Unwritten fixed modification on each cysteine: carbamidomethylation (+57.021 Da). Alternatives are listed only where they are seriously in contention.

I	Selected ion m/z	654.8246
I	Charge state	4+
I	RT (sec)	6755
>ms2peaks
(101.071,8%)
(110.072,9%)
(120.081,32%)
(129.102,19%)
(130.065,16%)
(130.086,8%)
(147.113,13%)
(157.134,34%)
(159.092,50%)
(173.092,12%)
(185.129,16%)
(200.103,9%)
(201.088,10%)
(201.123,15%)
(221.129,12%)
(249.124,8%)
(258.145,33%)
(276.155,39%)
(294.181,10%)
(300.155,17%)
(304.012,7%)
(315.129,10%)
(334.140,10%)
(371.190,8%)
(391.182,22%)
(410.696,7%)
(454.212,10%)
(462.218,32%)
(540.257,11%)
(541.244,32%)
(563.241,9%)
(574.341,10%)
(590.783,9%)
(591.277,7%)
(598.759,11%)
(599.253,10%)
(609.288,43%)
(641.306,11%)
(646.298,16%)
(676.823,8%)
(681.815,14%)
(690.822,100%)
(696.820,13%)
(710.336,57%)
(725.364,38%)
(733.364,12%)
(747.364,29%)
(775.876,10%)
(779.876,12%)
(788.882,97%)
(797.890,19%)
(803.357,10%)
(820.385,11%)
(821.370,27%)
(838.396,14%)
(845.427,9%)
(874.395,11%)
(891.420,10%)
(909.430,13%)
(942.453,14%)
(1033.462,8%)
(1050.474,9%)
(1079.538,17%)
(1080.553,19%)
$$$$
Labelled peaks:
  147.113 y1
  276.155 y2
  391.182 y3
  462.218 y4
  609.288 y5
  710.336 y6
  838.396 y7
  909.430 y8
  185.129 b2
  300.155 b3
  371.190 b4
  942.453 b9
  540.257 b10(2+)
  590.783 b11(2+)
  690.822 b13(2+)
  747.364 b14(2+)
  797.890 b15(2+)
  129.102 y1-H2O
  130.086 y1-NH3
  258.145 y2-H2O
  591.277 y5-H2O
  820.385 y7-H2O
  821.370 y7-NH3
  410.696 y7-H2O(2+)
  891.420 y8-H2O
  646.298 b12-H2O(2+)
  681.815 b13-H2O(2+)
  788.882 b15-H2O(2+)
  845.427 b16-H2O(2+)
  157.134 a2
  173.092 internal-EA-CO
  200.103 internal-AQ
  201.088 internal-EA
  221.129 internal-TF-CO
  249.124 internal-TF
  334.140 internal-DAF
  101.071 imm. Q
  110.072 imm. H
  120.081 imm. F
Call: ALDAFHMGVHTEAITLAQTFADEK (0.99)
Modified residues: none
Elemental formula: C116H178N30O37S
Theoretical neutral mass: 2615.2690 Da
Bond coverage: 17 of 23
Precursor neutral mass: 2615.269 Da
Residues the ladder does not order: A1-L2, F5-V9, E12-A13

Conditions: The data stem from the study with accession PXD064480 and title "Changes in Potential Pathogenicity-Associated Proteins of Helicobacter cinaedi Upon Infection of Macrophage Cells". Species: Helicobacter cinaedi CCUG 18818 = ATCC BAA-847. Conditions of this sample: strain: ATCC BAA-847. The digestion used trypsin. The mass spectrometer used for acquisition was Q Exactive HF.